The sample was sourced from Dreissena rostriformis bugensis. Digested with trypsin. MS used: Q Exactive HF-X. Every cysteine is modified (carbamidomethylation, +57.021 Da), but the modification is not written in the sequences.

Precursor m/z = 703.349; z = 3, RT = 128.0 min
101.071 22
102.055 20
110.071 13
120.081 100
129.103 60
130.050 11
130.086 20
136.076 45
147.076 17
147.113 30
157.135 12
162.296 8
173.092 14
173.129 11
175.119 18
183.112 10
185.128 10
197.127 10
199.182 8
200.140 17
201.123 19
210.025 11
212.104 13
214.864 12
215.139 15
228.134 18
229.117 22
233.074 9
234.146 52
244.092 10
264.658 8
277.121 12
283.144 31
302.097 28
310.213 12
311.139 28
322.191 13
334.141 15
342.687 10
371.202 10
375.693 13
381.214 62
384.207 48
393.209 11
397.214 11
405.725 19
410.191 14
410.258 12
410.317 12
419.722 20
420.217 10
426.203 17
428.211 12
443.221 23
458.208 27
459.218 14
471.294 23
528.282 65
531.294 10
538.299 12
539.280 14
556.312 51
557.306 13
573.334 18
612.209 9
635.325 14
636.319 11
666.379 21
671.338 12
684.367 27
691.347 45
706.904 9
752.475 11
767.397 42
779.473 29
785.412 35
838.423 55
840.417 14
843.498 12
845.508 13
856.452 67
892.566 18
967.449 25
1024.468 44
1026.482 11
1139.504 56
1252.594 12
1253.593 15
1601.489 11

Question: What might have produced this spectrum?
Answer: KAENIQTALDGEFYFFSK
How sure: very strong

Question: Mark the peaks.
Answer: y_1 147.113, y_2 234.146, y_3 381.214, y_4 528.282, y_5 691.347, y_6 838.423, y_7 967.449, y_8 1024.468, y_9 1139.504, y_10 1252.594, b_2 200.140, b_4 443.221, b_5 556.312, b_6 684.367, b_6^2 342.687, b_7 785.412, b_7^2 393.209, b_8 856.452, y_1-H2O 129.103, y_1-NH3 130.086, b_2-NH3 183.112, b_4-NH3 426.203, b_5-H2O 538.299, b_5-NH3 539.280, b_7-H2O 767.397, b_7-H2O^2 384.207, b_8-H2O^2 419.722, b_8-NH3^2 420.217, b_12-NH3 1253.593, int. AL-CO 157.135, int. TA 173.092, int. AL 185.128, int. LD-CO 201.123, int. NI 228.134, int. LD 229.117, int. EN 244.092, int. FY-CO 283.144, int. DGE 302.097, int. FY 311.139, int. GEF 334.141, int. AENI 428.211, int. FYF 458.208, immonium Q 101.071, immonium E 102.055, immonium F 120.081, immonium Y 136.076

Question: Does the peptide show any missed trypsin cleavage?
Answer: 1 missed: after K1.

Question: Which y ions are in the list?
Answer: y1, y2, y3, y4, y5, y6, y7, y8, y9 and y10.